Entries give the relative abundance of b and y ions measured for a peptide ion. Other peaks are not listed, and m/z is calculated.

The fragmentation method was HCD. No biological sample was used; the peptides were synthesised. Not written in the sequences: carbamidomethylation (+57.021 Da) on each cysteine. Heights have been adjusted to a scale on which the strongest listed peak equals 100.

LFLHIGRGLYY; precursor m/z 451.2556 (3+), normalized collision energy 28
'182.081': 60 "y(1)"
'256.155': 2 "b(4) 2+"
'261.160': 20 "b(2)"
'345.145': 14 "y(2)"
'419.258': 2 "b(7) 2+"
'447.769': 33 "b(8) 2+"
'489.761': 100 "y(8) 2+"
'504.311': 54 "b(9) 2+"
'511.303': 12 "b(4)"
'546.303': 49 "y(9) 2+"
'585.843': 31 "b(10) 2+"
'619.838': 91 "y(10) 2+"
'624.387': 2 "b(5)"
'671.351': 1 "y(5)"
'728.373': 42 "y(6)"
'841.457': 58 "y(7)"
'894.531': 13 "b(8)"
'978.516': 18 "y(8)"
'1007.615': 18 "b(9)"

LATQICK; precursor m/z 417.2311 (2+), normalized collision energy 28
'147.113': 47 "y(1)"
'185.128': 39 "b(2)"
'307.143': 33 "y(2)"
'414.235': 12 "b(4)"
'420.228': 28 "y(3)"
'548.286': 22 "y(4)"
'649.334': 100 "y(5)"
'720.371': 61 "y(6)"

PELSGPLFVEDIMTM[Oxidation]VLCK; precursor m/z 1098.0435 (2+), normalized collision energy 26
'147.113': 9 "y(1)"
'227.103': 100 "b(2)"
'307.143': 90 "y(2)"
'340.187': 98 "b(3)"
'420.228': 66 "y(3)"
'427.219': 57 "b(4)"
'484.240': 42 "b(5)"
'519.296': 26 "y(4)"
'694.377': 50 "b(7)"
'767.379': 43 "y(6)"
'841.445': 82 "b(8)"
'856.427': 25 "y(14) 2+"
'884.938': 10 "y(15) 2+"
'898.419': 55 "y(7)"
'928.454': 9 "y(16) 2+"
'940.514': 70 "b(9)"
'984.996': 41 "y(17) 2+"
'1011.504': 42 "y(8)"
'1069.556': 34 "b(10)"
'1126.531': 31 "y(9)"
'1184.583': 20 "b(11)"
'1255.573': 97 "y(10)"
'1297.667': 20 "b(12)"
'1354.641': 92 "y(11)"
'1501.710': 45 "y(12)"
'1711.847': 30 "y(14)"
'1768.868': 11 "y(15)"

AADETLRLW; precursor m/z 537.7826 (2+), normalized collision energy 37
'143.081': 53 "b(2)"
'205.097': 36 "y(1)"
'258.108': 26 "b(3)"
'318.181': 11 "y(2)"
'387.151': 2 "b(4)"
'474.282': 27 "y(3)"
'587.366': 44 "y(4)"
'688.414': 91 "y(5)"
'757.384': 16 "b(7)"
'817.457': 58 "y(6)"
'932.484': 100 "y(7)"
'1003.521': 16 "y(8)"

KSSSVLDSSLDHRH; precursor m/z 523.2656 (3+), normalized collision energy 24
'156.077': 42 "y(1)"
'225.122': 10 "y(3) 2+"
'312.178': 6 "y(2)"
'382.694': 6 "y(6) 2+"
'426.210': 39 "y(7) 2+"
'449.237': 10 "y(3)"
'540.265': 6 "y(9) 2+"
'564.264': 12 "y(4)"
'676.831': 34 "y(12) 2+"
'677.348': 23 "y(5)"
'706.860': 24 "b(13) 2+"
'717.378': 8 "b(7)"
'720.347': 100 "y(13) 2+"
'891.442': 6 "b(9)"

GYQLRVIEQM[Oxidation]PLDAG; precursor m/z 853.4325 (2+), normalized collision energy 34
'147.076': 9 "y(2)"
'221.092': 12 "b(2)"
'262.103': 10 "y(3)"
'349.151': 23 "b(3)"
'375.187': 9 "y(4)"
'415.748': 2 "b(7) 2+"
'462.235': 5 "b(4)"
'472.240': 91 "y(5)"
'480.269': 14 "b(8) 2+"
'544.298': 20 "b(9) 2+"
'617.816': 25 "b(10) 2+"
'618.336': 52 "b(5)"
'619.276': 6 "y(6)"
'666.342': 5 "b(11) 2+"
'717.404': 34 "b(6)"
'830.488': 78 "b(7)"
'959.531': 84 "b(8)"
'1087.589': 99 "b(9)"
'1234.625': 100 "b(10)"

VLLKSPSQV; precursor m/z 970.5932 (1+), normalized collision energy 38
'213.160': 100 "b(2)"
'246.145': 14 "y(2)"
'326.244': 13 "b(3)"
'333.177': 11 "y(3)"
'430.230': 29 "y(4)"
'454.339': 6 "b(4)"
'517.262': 8 "y(5)"
'541.371': 38 "b(5)"
'645.357': 7 "y(6)"

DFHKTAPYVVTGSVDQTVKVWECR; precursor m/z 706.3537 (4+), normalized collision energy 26
'175.119': 10 "y(1)"
'263.103': 2 "b(2)"
'335.150': 5 "y(2)"
'480.732': 15 "b(8) 2+"
'530.267': 60 "b(9) 2+"
'555.607': 6 "y(14) 3+"
'579.801': 38 "b(10) 2+"
'582.621': 4 "b(16) 3+"
'588.630': 6 "y(15) 3+"
'603.308': 5 "y(9) 2+"
'630.325': 25 "b(11) 2+"
'650.271': 3 "y(4)"
'660.822': 9 "y(10) 2+"
'692.025': 5 "b(19) 3+"
'702.351': 23 "b(13) 2+"
'708.358': 7 "y(18) 3+"
'710.356': 6 "y(11) 2+"
'749.340': 4 "y(5)"
'753.872': 15 "y(12) 2+"
'782.383': 73 "y(13) 2+"
'832.907': 100 "y(14) 2+"
'873.428': 4 "b(16) 2+"
'882.441': 58 "y(15) 2+"
'883.432': 16 "b(23) 3+"
'931.975': 8 "y(16) 2+"
'960.457': 8 "b(8)"
'1059.526': 12 "b(9)"

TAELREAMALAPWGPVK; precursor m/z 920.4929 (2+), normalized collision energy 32
'147.113': 32 "y(1)"
'246.181': 7 "y(2)"
'302.135': 8 "b(3)"
'343.234': 35 "y(3)"
'400.255': 65 "y(4)"
'586.335': 7 "y(5)"
'683.388': 66 "y(6)"
'749.380': 7 "b(14) 2+"
'754.425': 16 "y(7)"
'769.929': 27 "y(14) 2+"
'973.477': 14 "b(9)"
'1086.561': 23 "b(10)"
'1157.598': 100 "b(11)"
'1269.666': 7 "y(12)"
'1440.730': 25 "b(13)"
'1497.752': 39 "b(14)"

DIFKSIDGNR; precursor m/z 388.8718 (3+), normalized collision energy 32
'175.119': 59 "y(1)"
'289.162': 7 "y(2)"
'346.183': 76 "y(3)"
'395.214': 17 "y(7) 2+"
'461.210': 83 "y(4)"
'574.294': 24 "y(5)"
'591.314': 6 "b(5)"
'661.326': 100 "y(6)"
'789.421': 8 "y(7)"

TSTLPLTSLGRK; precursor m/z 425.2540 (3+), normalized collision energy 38
'147.113': 9 "y(1)"
'189.087': 25 "b(2)"
'237.163': 3 "y(4) 2+"
'280.679': 3 "y(5) 2+"
'290.135': 4 "b(3)"
'303.214': 2 "y(2)"
'331.203': 6 "y(6) 2+"
'360.235': 27 "y(3)"
'387.745': 4 "y(7) 2+"
'403.219': 3 "b(4)"
'436.272': 29 "y(8) 2+"
'473.319': 20 "y(4)"
'543.338': 7 "y(10) 2+"
'560.352': 48 "y(5)"
'661.399': 100 "y(6)"
'774.483': 42 "y(7)"
'871.536': 59 "y(8)"
'984.620': 2 "y(9)"

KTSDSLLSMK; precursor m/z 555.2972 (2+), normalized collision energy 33
'147.113': 39 "y(1)"
'230.150': 6 "b(2)"
'278.153': 21 "y(2)"
'365.185': 44 "y(3)"
'432.209': 5 "b(4)"
'478.269': 20 "y(4)"
'632.325': 16 "b(6)"
'678.385': 23 "y(6)"
'745.409': 14 "b(7)"
'793.412': 16 "y(7)"
'832.441': 13 "b(8)"
'880.444': 75 "y(8)"
'963.482': 18 "b(9)"
'981.492': 100 "y(9)"

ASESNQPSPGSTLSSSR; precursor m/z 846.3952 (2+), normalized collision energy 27
'159.076': 1 "b(2)"
'175.119': 1 "y(1)"
'262.151': 2 "y(2)"
'288.119': 2 "b(3)"
'349.183': 3 "y(3)"
'375.151': 3 "b(4)"
'436.215': 6 "y(4)"
'446.230': 2 "y(9) 2+"
'489.194': 6 "b(5)"
'489.746': 1 "y(10) 2+"
'538.273': 3 "y(11) 2+"
'549.299': 3 "y(5)"
'602.302': 2 "y(12) 2+"
'617.253': 19 "b(6)"
'650.347': 3 "y(6)"
'659.323': 1 "y(13) 2+"
'702.839': 2 "y(14) 2+"
'714.305': 1 "b(7)"
'737.379': 2 "y(7)"
'767.361': 1 "y(15) 2+"
'794.400': 2 "y(8)"
'801.337': 3 "b(8)"
'810.877': 1 "y(16) 2+"
'891.453': 28 "y(9)"
'978.485': 7 "y(10)"
'1042.444': 1 "b(11)"
'1075.538': 100 "y(11)"
'1203.596': 6 "y(12)"
'1256.575': 1 "b(13)"
'1317.639': 3 "y(13)"
'1343.607': 1 "b(14)"
'1404.671': 2 "y(14)"

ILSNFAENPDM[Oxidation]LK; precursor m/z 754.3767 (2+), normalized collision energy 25
'147.113': 10 "y(1)"
'227.175': 79 "b(2)"
'260.197': 11 "y(2)"
'314.207': 19 "b(3)"
'407.232': 10 "y(3)"
'428.250': 11 "b(4)"
'431.702': 1 "y(7) 2+"
'467.221': 1 "y(8) 2+"
'522.259': 4 "y(4)"
'540.755': 10 "y(9) 2+"
'575.319': 24 "b(5)"
'597.777': 6 "y(10) 2+"
'619.312': 86 "y(5)"
'641.293': 27 "y(11) 2+"
'646.356': 8 "b(6)"
'697.835': 14 "y(12) 2+"
'733.355': 62 "y(6)"
'775.398': 7 "b(7)"
'862.398': 61 "y(7)"
'889.441': 8 "b(8)"
'933.435': 100 "y(8)"
'986.494': 1 "b(9)"
'1080.503': 33 "y(9)"
'1101.521': 1 "b(10)"
'1194.546': 20 "y(10)"
'1248.557': 2 "b(11)"
'1281.578': 80 "y(11)"
'1361.641': 1 "b(12)"
'1394.662': 4 "y(12)"